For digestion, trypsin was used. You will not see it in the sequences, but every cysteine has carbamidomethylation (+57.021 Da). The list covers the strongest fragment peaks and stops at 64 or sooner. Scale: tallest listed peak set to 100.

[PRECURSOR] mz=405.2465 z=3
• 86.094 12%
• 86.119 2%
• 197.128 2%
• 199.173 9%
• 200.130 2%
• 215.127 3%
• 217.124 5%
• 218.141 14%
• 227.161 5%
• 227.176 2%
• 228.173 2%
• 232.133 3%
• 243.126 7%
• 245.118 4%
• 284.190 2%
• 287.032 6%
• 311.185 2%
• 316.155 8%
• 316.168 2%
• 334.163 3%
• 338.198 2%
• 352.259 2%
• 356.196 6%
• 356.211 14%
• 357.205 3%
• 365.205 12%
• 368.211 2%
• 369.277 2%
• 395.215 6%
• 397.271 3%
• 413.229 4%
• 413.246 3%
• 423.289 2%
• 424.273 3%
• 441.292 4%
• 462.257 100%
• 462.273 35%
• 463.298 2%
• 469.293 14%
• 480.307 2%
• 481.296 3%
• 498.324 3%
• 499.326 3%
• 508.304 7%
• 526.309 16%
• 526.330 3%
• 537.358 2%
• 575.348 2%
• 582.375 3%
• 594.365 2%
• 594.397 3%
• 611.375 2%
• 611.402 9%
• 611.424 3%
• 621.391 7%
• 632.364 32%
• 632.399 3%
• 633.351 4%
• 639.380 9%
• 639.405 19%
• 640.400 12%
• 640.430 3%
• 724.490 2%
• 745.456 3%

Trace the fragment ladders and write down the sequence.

The precursor at m/z 405.2465 with charge 3+ has a neutral mass of 1212.718 Da.

y ions in order from the C-terminus, measured from water plus a proton (19.018):
y? 462.273: +443.255 = unidentified residues
y? 575.348: +113.075 = L/I
y? 632.364: +57.016 = G
y? 745.456: +113.092 = L/I
Step from the last y ion to MH+: 468.27 = unidentified residues

With a proton (1.007) as the starting point, the b ladder from the N-terminus reads:
b2 227.176: +226.169 = a mass that would fit L/I + L/I
b3 356.211: +129.035 = E
b4 469.293: +113.082 = L/I
b5 582.375: +113.082 = L/I
b6 639.405: +57.030 = G

Combined: [226.169 Da]ELLGL[443.255 Da]. These steps give only the mass of each gap. L is written for L/I.

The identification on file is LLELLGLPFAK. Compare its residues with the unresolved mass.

226.169 Da is LL, whose residues add up to 226.168.
443.255 Da is PFAK, whose residues add up to 443.253.
Peptide mass: 1212.748 Da (calculated).

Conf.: high
Peak labels:
imm(L/I)	86.094
b2	227.176
b3-H2O	338.198
b3	356.211
y4	462.273
b4	469.293
y5	575.348
b5	582.375
a6	611.402
b6-H2O	621.391
y6	632.364
b6	639.405
y7	745.456